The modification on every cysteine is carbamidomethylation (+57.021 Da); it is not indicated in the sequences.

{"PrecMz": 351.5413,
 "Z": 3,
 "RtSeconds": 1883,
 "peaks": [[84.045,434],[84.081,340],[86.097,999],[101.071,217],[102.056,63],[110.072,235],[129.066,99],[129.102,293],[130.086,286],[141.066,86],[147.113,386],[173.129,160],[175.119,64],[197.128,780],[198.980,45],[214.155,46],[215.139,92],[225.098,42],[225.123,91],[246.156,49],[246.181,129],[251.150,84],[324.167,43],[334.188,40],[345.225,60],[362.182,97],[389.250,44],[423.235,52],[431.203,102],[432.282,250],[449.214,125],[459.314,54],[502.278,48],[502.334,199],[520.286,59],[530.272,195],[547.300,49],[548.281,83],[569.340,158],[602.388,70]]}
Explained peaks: y1 (147.11); y2 (246.18); y3++ (173.13); y4 (432.28); y5 (569.34); y1-H2O (129.10); y1-NH3 (130.09); b2-H2O (225.12); a1 (102.06); a2 (215.14); internal-HS (225.10); internal-LH (251.15); internal-HSV (324.17); internal-HSVV (423.24); E-H2O immonium (84.05); K-NH3 immonium (84.08); L/I immonium (86.10); Q immonium (101.07); H immonium (110.07)
Hits: {"ELQLHSVVK": 0.99}
Theoretical neutral mass: 1051.6026 Da
Cleavages seen: 5 of 8
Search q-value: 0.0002
From protein: Cysteine protease inhibitor (Cys, Q7YW72)
Position in protein: 82-90
Stretches of unproven order: E1-L4

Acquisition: The sample comes from Schistosoma mansoni. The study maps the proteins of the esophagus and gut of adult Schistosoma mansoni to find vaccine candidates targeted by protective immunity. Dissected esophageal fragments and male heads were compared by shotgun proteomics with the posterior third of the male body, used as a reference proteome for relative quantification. Recorded for this sample: material: esophageal fragment; time: adult, 45 days after mouse infection. The protein sample was treated with trypsin for digestion.